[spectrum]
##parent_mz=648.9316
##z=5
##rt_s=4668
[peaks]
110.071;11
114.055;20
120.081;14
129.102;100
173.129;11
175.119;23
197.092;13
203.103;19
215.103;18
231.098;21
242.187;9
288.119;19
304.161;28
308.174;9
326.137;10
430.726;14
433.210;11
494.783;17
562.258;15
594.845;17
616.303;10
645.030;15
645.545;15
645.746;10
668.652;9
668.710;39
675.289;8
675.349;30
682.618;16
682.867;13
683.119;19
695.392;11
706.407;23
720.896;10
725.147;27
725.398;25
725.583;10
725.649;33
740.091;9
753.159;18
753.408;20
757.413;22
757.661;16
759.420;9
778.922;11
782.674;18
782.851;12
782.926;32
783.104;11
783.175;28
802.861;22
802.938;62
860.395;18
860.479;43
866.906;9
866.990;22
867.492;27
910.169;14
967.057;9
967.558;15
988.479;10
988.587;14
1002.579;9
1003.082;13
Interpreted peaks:
ion	m/z
Imm-H	110.071
b1	114.055
y1	175.119
b2-H2O	197.092
b2	215.103
y2	304.161
b3-H2O	326.137
y7++	430.726
Leading candidate: (+42.01)-ATEGLHENETLASLKSEAESLKGKLEEER
Conf.: 0.90
Mass error: +1.8 ppm; Intensity explained: 11%; Protein match: Guanine nucleotide-binding protein subunit beta-5 (GNB5, O14775); Neutral mass: 3239.622 Da

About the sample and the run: Species of origin: Homo sapiens. Experimental condition: clinical group: histologically normal; time: adult; material: frontal cortex; extract: basic reversed-phase peptide fractionation; method: basic reversed-phase fractionation, LTQ Orbitrap Elite; fraction: 17. These are HCD spectra.